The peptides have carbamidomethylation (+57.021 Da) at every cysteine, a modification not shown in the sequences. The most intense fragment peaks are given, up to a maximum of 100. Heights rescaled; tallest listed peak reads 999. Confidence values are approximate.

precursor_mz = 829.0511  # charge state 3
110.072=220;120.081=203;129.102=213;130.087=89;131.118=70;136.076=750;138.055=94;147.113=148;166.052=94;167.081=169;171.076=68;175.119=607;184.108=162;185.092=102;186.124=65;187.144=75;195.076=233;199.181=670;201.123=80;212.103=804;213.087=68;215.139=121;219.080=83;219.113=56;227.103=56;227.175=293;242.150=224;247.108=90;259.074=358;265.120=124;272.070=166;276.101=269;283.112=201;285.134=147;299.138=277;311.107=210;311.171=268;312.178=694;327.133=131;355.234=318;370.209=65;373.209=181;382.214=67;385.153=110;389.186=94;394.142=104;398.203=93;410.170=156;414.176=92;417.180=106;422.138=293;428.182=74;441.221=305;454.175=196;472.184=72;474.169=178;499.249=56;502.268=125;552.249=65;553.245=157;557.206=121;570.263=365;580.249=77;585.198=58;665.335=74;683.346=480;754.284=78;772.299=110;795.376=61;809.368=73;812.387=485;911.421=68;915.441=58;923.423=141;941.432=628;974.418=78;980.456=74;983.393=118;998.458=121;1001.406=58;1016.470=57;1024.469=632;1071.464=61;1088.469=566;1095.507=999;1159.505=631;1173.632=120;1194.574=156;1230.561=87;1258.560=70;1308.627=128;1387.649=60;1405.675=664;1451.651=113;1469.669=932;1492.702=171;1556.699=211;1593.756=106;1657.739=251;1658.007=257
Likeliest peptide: ILQM(+15.99)YYTSPNVAM(+15.99)EELEEHR, firm
Mods: oxidation on M4 and oxidation on M13 | Precursor error: +0.5 ppm | Measured neutral mass: 2484.131 Da | Residues the ladder does not order: P9-V11
Peaks accounted for: 110.072: immonium H, 136.076: immonium Y, 167.081: internal SP-H2O, 175.119: y1+, 184.108: internal PN-CO, 185.092: internal SP, 199.181: a2+, 212.103: internal PN, 219.080: internal AM(+15.99), 227.175: b2+, 242.150: internal LQ, 247.108: internal YT-H2O, 265.120: internal YT, 276.101: internal QM(+15.99), 283.112: internal M(+15.99)Y-CO, 299.138: internal YY-CO, 311.107: internal M(+15.99)Y, 311.171: internal PNV, 312.178: y2+, 327.133: internal YY, 355.234: b3+, 389.186: internal LQM(+15.99), 398.203: internal SPNV, 410.170: internal YYT-H2O, 428.182: internal YYT, 441.221: y3+, 474.169: internal M(+15.99)YY, 502.268: b4+, 552.249: y4-H2O+, 570.263: y4+, 665.335: b5+, 683.346: y5+, 812.387: y6+, 923.423: y7-H2O+, 941.432: y7+, 998.458: b8-H2O+, 1016.470: b8+, 1024.469: y8-CH4SO+, 1088.469: y8+, 1095.507: b9-H2O+, 1159.505: y9+, 1194.574: y10-CH4SO+, 1308.627: b11-H2O+, 1405.675: y12-CH4SO+, 1451.651: y12-H2O+, 1469.669: y12+, 1492.702: y13-CH4SO+, 1556.699: y13+, 1593.756: y14-CH4SO+, 1657.739: y14+

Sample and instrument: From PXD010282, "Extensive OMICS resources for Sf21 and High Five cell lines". The study's record names Spodoptera frugiperda and Trichoplusia ni. Recorded for this sample: strain: Sf21; material: cells; extract: tryptic peptides, high pH reversed-phase prefractionated; method: MaxQuant Andromeda peak list, HCD FTMS. Cleavage enzyme: trypsin. The peak lists were processed by MaxQuant, which moves fragments of known charge to their 1+ m/z.